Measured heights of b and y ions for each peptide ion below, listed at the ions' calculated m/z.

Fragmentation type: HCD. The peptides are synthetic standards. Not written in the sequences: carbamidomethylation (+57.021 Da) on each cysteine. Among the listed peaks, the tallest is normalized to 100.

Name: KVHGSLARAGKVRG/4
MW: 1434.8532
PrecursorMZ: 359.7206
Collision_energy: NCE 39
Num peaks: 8
331.2088 25 y3+
403.5705 29 y12+++
407.7539 69 y8++
464.2960 22 y9++
507.8120 37 y10++
516.3253 26 y5+
536.3227 100 y11++
587.3624 42 y6+

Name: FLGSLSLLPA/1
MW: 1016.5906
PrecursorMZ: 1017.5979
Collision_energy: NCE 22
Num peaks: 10
187.1077 3 y2+
300.1918 1 y3+
318.1812 1 b3+
405.2133 1 b4+
518.2973 4 b5+
605.3293 5 b6+
718.4134 43 b7+
757.4454 1 y8+
831.4974 100 b8+
928.5502 2 b9+

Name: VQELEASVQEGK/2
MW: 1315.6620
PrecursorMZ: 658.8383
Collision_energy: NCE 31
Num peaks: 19
147.1128 3 y1+
204.1343 14 y2+
228.1343 90 b2+
333.1768 16 y3+
357.1768 54 b3+
461.2354 29 y4+
470.2609 6 b4+
480.7535 1 y9++
560.3038 16 y5+
599.3035 2 b5+
609.3041 2 y11++
647.3359 38 y6+
670.3406 1 b6+
718.3730 58 y7+
757.3727 4 b7+
847.4156 60 y8+
960.4996 53 y9+
1089.5422 100 y10+
1217.6008 1 y11+

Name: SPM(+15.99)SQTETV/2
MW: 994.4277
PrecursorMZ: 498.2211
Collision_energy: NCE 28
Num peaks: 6
118.0863 67 y1+
219.1339 100 y2+
547.2181 32 b5+
648.2657 19 b6+
777.3083 24 b7+
878.3560 17 b8+

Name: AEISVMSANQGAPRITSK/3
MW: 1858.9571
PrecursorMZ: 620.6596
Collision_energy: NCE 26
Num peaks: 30
147.1128 2 y1+
201.0870 38 b2+
234.1448 2 y2+
314.1711 10 b3+
335.1925 1 y3+
351.2189 1 y6++
386.7374 1 y7++
401.2031 6 b4+
415.2481 1 y8++
448.2766 1 y4+
479.2774 1 y9++
500.2715 2 b5+
536.2989 7 y10++
571.8174 11 y11++
615.3335 46 y12++
631.3120 1 b6+
680.8537 93 y13++
701.4304 8 y6+
730.3879 40 y14++
763.3932 1 b15++
772.4676 1 y7+
773.9039 100 y15++
829.4890 6 y8+
830.4460 45 y16++
894.9673 1 y17++
957.5476 2 y9+
1071.5906 2 y10+
1142.6277 1 y11+
1229.6597 2 y12+
1360.7002 1 y13+

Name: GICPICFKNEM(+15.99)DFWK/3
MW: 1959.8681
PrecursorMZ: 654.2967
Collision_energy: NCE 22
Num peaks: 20
147.1128 1 y1+
171.1128 13 b2+
331.1435 26 b3+
333.1921 2 y2+
480.2605 2 y3+
493.2078 1 y7++
541.2803 1 b5+
557.2553 1 y8++
595.2875 1 y4+
630.7896 1 y9++
710.8049 6 y10++
742.3229 1 y5+
767.3469 3 y11++
815.8733 100 y12++
871.3655 1 y6+
895.8886 63 y13++
985.4084 1 y7+
1113.5034 1 y8+
1260.5718 1 y9+
1420.6024 1 y10+

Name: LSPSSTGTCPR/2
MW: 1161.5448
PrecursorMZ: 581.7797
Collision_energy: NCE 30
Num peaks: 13
175.1190 2 y1+
201.1234 7 b2+
272.1717 2 y2+
432.2024 2 y3+
481.7216 100 y9++
525.2377 8 y10++
533.2501 2 y4+
590.2715 10 y5+
691.3192 8 y6+
778.3512 19 y7+
865.3832 16 y8+
962.4360 15 y9+
1049.4680 2 y10+

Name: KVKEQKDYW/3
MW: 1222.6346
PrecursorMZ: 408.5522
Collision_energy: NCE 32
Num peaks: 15
205.0972 100 y1+
228.1707 30 b2+
356.2656 4 b3+
370.1741 3 y5++
371.2345 8 b6++
428.7480 12 b7++
498.7429 38 y7++
510.2797 12 b8++
548.2771 24 y8++
613.3668 24 b5+
739.3409 10 y5+
741.4617 8 b6+
856.4887 6 b7+
868.3835 19 y6+
996.4785 6 y7+

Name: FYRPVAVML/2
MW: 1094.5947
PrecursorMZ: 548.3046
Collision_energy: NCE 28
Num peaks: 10
132.1019 19 y1+
263.1424 31 y2+
367.7029 4 b6++
417.2371 11 b7++
467.2401 4 b3+
482.7573 3 b8++
663.3613 4 b5+
734.3984 32 b6+
833.4669 100 b7+
964.5073 33 b8+